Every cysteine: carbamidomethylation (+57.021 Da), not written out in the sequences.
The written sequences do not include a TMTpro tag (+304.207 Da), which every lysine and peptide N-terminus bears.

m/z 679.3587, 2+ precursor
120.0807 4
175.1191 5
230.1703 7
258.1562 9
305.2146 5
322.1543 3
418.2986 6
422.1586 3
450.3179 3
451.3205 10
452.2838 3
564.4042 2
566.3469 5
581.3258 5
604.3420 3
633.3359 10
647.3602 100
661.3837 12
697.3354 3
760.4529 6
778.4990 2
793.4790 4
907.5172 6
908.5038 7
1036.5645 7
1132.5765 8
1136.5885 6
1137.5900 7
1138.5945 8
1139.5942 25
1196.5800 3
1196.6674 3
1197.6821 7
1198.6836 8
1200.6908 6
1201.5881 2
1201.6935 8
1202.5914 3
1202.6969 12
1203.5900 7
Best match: LQDVFEM[Oxidation]R
Reliability: 0.99
Molecular formula: C53[13C]7H97N13[15N]2O18S; Backbone bonds with an ion: 6 of 7; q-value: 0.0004; Observed mass: 1356.703 Da
Explained peaks: imm F at 120.08, y1 at 175.12, y2-CH4SO at 258.16, cleaved tag at 305.21, y2 at 322.15, b1 at 418.30, y5-CH4SO at 633.34, precursor-CH4SO++ at 647.36, b3 at 661.38, y5 at 697.34, b4 at 760.45, b5 at 907.52, b6 at 1036.56

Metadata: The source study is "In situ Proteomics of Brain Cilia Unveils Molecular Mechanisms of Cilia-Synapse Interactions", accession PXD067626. The specimen is from Mus musculus. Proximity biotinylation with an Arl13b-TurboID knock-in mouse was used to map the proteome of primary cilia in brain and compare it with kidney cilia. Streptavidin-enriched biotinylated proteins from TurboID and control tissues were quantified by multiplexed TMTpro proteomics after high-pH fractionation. Recorded for this sample: extract: streptavidin-enriched biotinylated proteins; fraction: fraction 6. Cleavage enzyme: trypsin. Fragmented by HCD.